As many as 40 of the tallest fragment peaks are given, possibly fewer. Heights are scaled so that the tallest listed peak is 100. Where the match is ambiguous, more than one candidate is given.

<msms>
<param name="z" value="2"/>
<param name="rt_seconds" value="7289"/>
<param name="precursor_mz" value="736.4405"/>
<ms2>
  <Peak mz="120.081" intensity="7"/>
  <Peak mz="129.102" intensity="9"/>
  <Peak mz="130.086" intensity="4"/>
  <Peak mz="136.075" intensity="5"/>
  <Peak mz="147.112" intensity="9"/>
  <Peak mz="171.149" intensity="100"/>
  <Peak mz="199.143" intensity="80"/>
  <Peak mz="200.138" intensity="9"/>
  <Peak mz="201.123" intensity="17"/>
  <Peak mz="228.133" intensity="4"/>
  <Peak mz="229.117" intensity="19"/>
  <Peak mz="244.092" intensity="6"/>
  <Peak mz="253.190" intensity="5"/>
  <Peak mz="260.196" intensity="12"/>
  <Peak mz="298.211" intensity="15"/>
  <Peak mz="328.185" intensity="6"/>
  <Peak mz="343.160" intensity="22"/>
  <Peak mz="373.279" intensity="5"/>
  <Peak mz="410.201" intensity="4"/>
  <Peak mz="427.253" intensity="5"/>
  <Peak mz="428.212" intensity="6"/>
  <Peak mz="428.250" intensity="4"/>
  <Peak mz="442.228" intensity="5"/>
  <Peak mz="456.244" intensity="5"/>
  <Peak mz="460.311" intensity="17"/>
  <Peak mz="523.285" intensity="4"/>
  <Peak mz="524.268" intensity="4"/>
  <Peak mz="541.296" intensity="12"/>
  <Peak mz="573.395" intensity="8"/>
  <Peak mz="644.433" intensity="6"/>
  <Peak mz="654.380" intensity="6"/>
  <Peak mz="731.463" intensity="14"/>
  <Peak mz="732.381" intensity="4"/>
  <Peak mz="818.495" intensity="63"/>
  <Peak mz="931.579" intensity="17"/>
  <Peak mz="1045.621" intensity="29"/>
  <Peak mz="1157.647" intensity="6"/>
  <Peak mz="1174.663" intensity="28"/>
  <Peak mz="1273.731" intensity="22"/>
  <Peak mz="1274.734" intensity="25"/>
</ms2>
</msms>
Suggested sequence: VVVENISSALSILK (very high)
Modified residues: none
Chemical formula: C66H118N16O21
Mass error: +0.5 ppm
Bonds covered: 12 of 13
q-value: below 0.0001
Measured neutral mass: 1470.866 Da
Order not shown by the fragments: none
Explained peaks: y1 147.112, y2 260.196, y3 373.279, y4 460.311, y5 573.395, y6 644.433, y7 731.463, y8 818.495, y9 931.579, y10 1045.621, y11 1174.663, y12 1273.731, b2 199.143, b3 298.211, b4 427.253, b5 541.296, b6 654.380, y1-H2O 129.102, y1-NH3 130.086, y11-NH3 1157.647, b5-H2O 523.285, b5-NH3 524.268, a2 171.149, int NI-CO 200.138, int IS 201.123, int NI 228.133, int VE 229.117, int EN 244.092, int VVE 328.185, int VEN 343.160, int VVEN 442.228, int VENI 456.244, y12 iso1 1274.734

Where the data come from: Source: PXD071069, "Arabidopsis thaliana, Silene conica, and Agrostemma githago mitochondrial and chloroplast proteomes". Sample details: organism: Arabidopsis thaliana; strain: Col-0; material: purified chloroplasts from rosette leaves; time: about 9 weeks after sowing; medium: potting mix, short day (10 h light); extract: PreOmics iST lysis, S-trap tryptic digest. Digest: trypsin. Spectra from Q Exactive HF, fragmentation method HCD.